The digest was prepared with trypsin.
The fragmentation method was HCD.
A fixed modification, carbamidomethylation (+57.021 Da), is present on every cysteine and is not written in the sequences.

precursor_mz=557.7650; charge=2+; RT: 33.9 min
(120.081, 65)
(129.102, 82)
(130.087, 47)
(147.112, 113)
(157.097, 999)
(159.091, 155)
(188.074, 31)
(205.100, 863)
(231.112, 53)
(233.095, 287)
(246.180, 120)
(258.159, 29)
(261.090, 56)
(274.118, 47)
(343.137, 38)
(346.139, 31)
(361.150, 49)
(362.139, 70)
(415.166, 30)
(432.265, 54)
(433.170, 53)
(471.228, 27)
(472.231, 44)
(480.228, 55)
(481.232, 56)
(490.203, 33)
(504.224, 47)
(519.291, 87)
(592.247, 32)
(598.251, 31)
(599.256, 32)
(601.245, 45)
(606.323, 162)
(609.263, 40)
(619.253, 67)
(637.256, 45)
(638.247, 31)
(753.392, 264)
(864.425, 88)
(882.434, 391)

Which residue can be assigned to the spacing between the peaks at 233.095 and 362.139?
The distance between the peaks is 129.044, which fits the residue mass of glutamate (E), 129.043.

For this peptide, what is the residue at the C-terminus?
The residue is lysine (K).

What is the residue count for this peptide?
9 residues.

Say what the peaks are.
147.112 (y1 +K) | 246.180 (y2 +V) | 519.291 (y4 +SW) | 606.323 (y5 +S) | 753.392 (y6 +F) | 882.434 (y7 +E) | 233.095 (b2 +TM) | 362.139 (b3 +E) | 129.102 (y1-H2O) | 130.087 (y1-NH3) | 864.425 (y7-H2O) | 205.100 (a2) | 261.090 (int. ME) | 274.118 (int. SW) | 343.137 (int. SSW-H2O) | 361.150 (int. SSW) | 120.081 (imm. F) | 159.091 (imm. W)

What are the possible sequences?
TMEFSSWVK
Reliability: confident
Lower-ranked matches: none

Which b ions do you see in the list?
b2 and b3.

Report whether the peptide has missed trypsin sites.
No missed cleavages.